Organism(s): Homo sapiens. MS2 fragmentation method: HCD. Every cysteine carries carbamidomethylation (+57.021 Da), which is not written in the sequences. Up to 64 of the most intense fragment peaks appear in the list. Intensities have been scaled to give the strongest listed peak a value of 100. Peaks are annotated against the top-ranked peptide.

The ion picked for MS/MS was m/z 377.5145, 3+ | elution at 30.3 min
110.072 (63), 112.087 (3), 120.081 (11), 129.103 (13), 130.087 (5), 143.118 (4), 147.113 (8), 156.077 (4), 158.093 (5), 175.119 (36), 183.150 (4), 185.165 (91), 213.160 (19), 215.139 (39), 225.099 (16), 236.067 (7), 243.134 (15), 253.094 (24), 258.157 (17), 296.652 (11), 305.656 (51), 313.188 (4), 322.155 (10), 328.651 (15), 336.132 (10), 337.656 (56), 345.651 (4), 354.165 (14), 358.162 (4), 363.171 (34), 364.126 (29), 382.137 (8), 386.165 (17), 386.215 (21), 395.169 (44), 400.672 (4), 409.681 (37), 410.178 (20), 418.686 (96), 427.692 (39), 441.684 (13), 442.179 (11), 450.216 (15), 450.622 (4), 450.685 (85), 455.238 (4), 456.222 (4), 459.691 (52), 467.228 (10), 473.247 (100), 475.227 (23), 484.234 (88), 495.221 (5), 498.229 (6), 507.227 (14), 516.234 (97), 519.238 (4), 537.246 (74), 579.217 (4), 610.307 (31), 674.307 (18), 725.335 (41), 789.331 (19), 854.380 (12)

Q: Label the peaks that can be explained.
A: y1 +R 175.119, y2 +M[Oxidation] 322.155, y3 +Q 450.216, y4 +S 537.246, y5 +H 674.307, y5 2+ 337.656, y6 +D 789.331, y6 2+ 395.169, y7 2+ +E 459.691, y8 2+ +L 516.234, b2 +VL 213.160, y1-NH3 158.093, y2-CH4SO 258.157, y3-CH4SO 386.215, y4-CH4SO 473.247, y4-H2O 519.238, y5-CH4SO 610.307, y5-CH4SO 2+ 305.656, y5-H2O 2+ 328.651, y6-CH4SO 725.335, y6-CH4SO 2+ 363.171, y6-H2O 2+ 386.165, y7-CH4SO 854.380, y7-CH4SO 2+ 427.692, y7-H2O 2+ 450.685, y8-CH4SO 2+ 484.234, y8-H2O 2+ 507.227, a2 185.165, internal LE-CO 215.139, internal HS 225.099, internal LE 243.134, internal DH 253.094, internal LED 358.162, internal EDH-H2O 364.126, internal EDH 382.137, internal LEDH 495.221, H immonium 110.072, R-NH3 immonium 112.087

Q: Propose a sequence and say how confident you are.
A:
1) VLEDHSQM[Oxidation]R: very high, 99%